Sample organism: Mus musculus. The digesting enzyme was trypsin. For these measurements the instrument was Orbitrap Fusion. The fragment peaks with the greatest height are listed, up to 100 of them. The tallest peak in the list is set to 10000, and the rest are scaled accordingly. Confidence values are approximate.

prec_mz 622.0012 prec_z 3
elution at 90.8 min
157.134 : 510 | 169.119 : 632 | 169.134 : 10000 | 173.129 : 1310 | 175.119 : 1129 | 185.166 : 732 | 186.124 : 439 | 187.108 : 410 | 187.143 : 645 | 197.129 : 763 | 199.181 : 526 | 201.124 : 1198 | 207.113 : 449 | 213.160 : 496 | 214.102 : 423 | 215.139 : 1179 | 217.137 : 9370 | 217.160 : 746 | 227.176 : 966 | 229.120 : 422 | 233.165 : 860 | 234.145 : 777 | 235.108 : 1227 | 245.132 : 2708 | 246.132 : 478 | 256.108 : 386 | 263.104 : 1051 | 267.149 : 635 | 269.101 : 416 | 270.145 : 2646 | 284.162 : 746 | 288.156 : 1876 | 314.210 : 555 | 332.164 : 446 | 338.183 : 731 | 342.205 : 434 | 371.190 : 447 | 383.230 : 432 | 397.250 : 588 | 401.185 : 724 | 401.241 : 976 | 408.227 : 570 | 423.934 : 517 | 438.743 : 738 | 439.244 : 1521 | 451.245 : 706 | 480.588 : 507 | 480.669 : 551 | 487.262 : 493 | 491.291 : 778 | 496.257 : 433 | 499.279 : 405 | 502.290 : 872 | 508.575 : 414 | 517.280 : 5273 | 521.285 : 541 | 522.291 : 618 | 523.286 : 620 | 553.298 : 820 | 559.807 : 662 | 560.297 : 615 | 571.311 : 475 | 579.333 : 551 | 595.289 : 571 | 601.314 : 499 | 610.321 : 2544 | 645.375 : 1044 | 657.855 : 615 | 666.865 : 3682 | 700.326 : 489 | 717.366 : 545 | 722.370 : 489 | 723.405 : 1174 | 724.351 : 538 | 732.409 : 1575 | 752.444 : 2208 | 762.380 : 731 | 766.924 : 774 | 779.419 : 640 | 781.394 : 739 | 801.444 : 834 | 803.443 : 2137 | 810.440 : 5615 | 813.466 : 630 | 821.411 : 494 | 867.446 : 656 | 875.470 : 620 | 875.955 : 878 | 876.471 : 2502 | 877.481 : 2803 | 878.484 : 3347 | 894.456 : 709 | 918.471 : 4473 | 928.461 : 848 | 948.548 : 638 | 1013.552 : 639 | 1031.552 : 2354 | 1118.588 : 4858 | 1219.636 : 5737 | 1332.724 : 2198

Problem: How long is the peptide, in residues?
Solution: A total of 17 residues.

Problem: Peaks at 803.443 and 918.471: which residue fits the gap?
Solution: Observed 115.028, residue mass 115.027, matched to aspartate (D).

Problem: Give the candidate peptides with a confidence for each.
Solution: LMSSILTSIDASKPWSK
Estimated confidence: almost certain

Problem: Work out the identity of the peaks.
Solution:
y2: 234.15
y4: 517.28
y6: 732.41
y7: 803.44
y8: 918.47
y9: 1031.55
y10: 1118.59
y11^2: 610.32
y12: 1332.72
y12^2: 666.87
y13^2: 723.41
y14^2: 766.92
y15^2: 810.44
y16^2: 875.96
b2: 245.13
b3: 332.16
b6: 645.38
b12: 1219.64
y9-H2O: 1013.55
y11-H2O^2: 601.31
y12-H2O^2: 657.86
y15-H2O^2: 801.44
y16-NH3^2: 867.45
b4-H2O: 401.19
a2: 217.14
internal SI-CO: 173.13
internal LT-CO: 187.14
internal LT-H2O: 197.13
internal IL-CO: 199.18
internal SI: 201.12
internal LT: 215.14
internal IL: 227.18
internal ID: 229.12
internal SSI-H2O: 270.15
internal SSI: 288.16
internal SIL: 314.21
internal SSIL: 401.24
b2 M+1: 246.13

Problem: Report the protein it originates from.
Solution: A disintegrin and metalloproteinase with thrombospondin motifs 5 (Adamts5, Q9R001), residues 438 to 454.

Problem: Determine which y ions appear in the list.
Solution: y2, y4, y6, y7, y8, y9, y10, y11, y12, y13, y14, y15 and y16.

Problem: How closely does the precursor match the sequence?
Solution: Theoretical m/z = 622.0010, thus error = +0.3 ppm.

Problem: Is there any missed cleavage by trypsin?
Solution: None.